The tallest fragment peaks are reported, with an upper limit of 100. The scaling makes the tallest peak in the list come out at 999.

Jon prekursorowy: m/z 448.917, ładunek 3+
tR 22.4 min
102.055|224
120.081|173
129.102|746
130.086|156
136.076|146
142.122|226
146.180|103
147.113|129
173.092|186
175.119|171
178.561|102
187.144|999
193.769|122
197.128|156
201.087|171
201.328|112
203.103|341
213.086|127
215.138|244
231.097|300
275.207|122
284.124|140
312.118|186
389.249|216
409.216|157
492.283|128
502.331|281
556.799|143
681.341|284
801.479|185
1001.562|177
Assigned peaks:
y1	147.11
y2	275.21
y3	389.25
y4	502.33
y7	801.48
y9	1001.56
b2	215.14
y1-18	129.10
y1-17	130.09
y10-18^2+	556.80
b2-18	197.13
a2	187.14
internal EA-28	173.09
internal EA	201.09
internal TE-28	203.10
internal TE-18	213.09
internal TE	231.10
Imm-E	102.06
Proposed peptides: {"LTEAEEAVLNKK": 0.99}
Molecular formula: C58H101N15O21; Bonds covered: 7 of 11; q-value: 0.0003; Source protein: 40S ribosomal protein S8-like (LOC103510507, A0A3Q0IVQ7); Protein's organism: Diaphorina citri

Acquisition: The sample derives from Diaphorina citri. The digest was prepared with trypsin. MS/MS acquired on Q Exactive.